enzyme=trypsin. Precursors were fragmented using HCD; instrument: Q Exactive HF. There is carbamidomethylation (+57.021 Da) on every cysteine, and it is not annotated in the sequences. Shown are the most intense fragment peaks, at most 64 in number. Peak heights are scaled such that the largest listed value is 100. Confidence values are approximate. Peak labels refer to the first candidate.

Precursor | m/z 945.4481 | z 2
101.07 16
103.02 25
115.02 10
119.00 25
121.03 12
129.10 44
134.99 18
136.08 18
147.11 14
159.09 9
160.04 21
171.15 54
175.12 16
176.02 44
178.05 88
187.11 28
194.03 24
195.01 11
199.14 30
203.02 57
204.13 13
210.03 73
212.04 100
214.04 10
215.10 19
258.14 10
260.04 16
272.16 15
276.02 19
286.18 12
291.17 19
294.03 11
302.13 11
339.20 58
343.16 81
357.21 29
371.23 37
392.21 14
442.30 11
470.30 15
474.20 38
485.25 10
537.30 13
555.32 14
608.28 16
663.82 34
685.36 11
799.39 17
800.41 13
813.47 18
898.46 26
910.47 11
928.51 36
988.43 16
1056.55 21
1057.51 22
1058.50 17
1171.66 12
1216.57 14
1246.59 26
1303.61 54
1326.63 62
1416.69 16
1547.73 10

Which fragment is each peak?
101.07 = imm(Q), 136.08 = imm(Y), 175.12 = y1, 187.11 = a2, 215.10 = b2, 343.16 = b3, 474.20 = b4, 485.25 = y3, 685.36 = y5, 813.47 = y6, 910.47 = y7-H2O, 1056.55 = y9, 1216.57 = y10, 1303.61 = y11, 1416.69 = y12, 1547.73 = y13

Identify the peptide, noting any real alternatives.
DVQMISCGADKSIYFR
Match probability: 99%

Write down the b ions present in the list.
b2, b3 and b4.

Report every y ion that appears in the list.
y1, y3, y5, y6, y9, y10, y11, y12 and y13.